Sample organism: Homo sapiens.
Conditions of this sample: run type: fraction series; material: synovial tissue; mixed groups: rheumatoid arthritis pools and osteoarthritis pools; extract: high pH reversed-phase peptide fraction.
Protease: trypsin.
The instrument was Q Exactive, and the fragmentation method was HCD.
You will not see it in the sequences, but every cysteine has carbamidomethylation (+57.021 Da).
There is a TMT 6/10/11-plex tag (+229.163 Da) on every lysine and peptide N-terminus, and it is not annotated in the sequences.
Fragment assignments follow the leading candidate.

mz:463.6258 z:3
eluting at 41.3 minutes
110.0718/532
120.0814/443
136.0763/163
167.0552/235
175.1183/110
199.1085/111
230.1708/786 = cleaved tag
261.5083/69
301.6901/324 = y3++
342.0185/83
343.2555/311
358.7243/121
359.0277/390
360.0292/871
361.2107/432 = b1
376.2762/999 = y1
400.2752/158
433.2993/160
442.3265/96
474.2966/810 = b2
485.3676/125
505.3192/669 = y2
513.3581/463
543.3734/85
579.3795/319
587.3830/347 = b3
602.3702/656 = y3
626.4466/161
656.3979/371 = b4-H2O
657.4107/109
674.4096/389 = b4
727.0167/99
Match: MLLSLPEK
ID confidence: very strong
PTMs: only the fixed ones; Precursor error: +3.0 ppm; Explained intensity: 53%; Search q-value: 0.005; From protein: Cell cycle and apoptosis regulator protein 2 (CCAR2, Q8N163); Position in protein: 559-566; Organism: Homo sapiens